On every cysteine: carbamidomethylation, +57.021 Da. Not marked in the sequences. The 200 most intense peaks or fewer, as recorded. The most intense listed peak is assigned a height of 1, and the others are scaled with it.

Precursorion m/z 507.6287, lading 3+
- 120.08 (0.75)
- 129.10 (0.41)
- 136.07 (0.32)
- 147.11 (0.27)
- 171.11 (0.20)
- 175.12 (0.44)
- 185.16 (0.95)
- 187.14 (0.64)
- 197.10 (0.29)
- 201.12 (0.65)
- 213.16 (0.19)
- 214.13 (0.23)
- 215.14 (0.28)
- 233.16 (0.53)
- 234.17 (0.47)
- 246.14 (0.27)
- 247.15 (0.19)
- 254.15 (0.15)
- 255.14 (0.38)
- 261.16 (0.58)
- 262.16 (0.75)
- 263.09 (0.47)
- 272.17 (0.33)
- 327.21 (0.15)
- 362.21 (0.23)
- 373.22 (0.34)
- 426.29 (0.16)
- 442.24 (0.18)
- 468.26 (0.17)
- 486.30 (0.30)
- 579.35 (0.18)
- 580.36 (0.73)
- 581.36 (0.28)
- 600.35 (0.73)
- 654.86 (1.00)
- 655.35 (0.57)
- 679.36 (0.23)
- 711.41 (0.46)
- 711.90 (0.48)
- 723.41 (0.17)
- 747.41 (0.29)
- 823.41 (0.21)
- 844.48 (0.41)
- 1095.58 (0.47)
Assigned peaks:
- 654.86: y12 2+
- 185.16: a2
- 120.08: F immonium
- 600.35: y5
- 580.36: b6
- 187.14: int(IT-CO)
- 655.35: y12 2+ isotope
- 1095.58: y10
- 711.41: y13 2+
- 175.12: y1
- 844.48: y7
- 255.14: y2-NH3
- 373.22: y3
- 272.17: y2
- 486.30: y4
- 747.41: y6
- 215.14: int(IT)
- 214.13: int(GR)
- 171.11: int(LG)
- 213.16: b2
- 426.29: b4
- 327.21: int(LGR)
Top candidate: VLGRPGPPFNITPR (0.99)
Mods: none
Calculated monoisotopic mass: 1519.8623 Da
Mass error: +1.3 ppm
Explained intensity: 57%
Backbone bonds with an ion: 11 of 13
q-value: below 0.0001
Protein: Dysferlin (Dysf, A0A0G2K7B6)
Position in protein: 1847-1860
Protein's organism: Rattus norvegicus
Neutral mass: 1519.864 Da
Order not fixed by the main ion series: G3-R4, P5-G6

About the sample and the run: The sample derives from Rattus norvegicus. The sample was digested using trypsin. These spectra were measured on Q Exactive.